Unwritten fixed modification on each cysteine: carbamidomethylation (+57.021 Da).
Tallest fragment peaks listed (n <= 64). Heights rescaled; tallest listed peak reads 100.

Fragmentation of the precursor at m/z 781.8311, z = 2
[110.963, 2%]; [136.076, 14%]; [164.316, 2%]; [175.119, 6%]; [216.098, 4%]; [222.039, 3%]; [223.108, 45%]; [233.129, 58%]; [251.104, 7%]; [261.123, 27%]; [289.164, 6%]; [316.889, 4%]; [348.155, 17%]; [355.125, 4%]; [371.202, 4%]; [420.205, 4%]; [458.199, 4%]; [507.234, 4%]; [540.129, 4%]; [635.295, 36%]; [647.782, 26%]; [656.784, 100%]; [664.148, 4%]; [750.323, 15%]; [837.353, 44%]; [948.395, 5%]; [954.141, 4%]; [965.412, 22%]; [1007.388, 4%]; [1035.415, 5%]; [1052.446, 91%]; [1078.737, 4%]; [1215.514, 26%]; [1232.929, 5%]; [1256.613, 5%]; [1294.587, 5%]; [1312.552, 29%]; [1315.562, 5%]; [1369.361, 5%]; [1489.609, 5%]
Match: SYPYSQSDQSMNR, secure, 99%
Formula: C64H95N19O25S; Monoisotopic mass: 1561.6467 Da; Order taken from the database: S1-Y2
Ion assignments: y1 = 175.119, y2 = 289.164, y3 = 420.205, y4 = 507.234, y5 = 635.295, y6 = 750.323, y7 = 837.353, y8 = 965.412, y9 = 1052.446, y10 = 1215.514, y11 = 1312.552, y11++ = 656.784, b2 = 251.104, b3 = 348.155, y8-NH3 = 948.395, y9-NH3 = 1035.415, y11-H2O++ = 647.782, a2 = 223.108, internal SQ = 216.098, internal YP-CO = 233.129, internal YP = 261.123, imm. Y = 136.076

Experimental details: Derived from Homo sapiens. Fragmentation | HCD.